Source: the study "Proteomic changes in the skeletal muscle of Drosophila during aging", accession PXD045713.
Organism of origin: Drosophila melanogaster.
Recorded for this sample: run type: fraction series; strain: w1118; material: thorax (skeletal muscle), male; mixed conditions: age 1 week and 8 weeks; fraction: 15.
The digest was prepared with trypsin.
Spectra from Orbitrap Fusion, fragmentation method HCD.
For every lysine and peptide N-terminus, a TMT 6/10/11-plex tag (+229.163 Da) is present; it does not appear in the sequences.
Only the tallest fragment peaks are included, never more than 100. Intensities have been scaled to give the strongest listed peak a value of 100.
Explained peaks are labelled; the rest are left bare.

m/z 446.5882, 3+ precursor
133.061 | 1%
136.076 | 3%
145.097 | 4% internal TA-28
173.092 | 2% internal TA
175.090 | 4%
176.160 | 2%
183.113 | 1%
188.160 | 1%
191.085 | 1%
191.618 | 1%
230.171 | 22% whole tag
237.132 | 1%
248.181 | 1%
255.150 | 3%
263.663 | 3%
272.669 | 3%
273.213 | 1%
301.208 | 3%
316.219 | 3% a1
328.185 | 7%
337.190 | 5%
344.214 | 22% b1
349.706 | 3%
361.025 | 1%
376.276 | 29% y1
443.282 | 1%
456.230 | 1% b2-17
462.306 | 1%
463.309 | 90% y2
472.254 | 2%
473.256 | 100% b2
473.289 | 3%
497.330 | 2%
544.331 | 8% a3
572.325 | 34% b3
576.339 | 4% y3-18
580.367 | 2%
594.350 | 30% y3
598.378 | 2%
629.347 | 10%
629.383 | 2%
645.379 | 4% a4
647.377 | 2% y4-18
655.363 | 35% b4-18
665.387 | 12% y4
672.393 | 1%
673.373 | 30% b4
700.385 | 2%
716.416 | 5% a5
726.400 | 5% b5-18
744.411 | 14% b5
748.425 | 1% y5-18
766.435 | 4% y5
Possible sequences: {"NEVTAMSK": "99%"}
Modified residues: only the fixed ones
Monoisotopic mass: 1336.7426 Da
Precursor mass error: +0.1 ppm
Explained intensity: 86%
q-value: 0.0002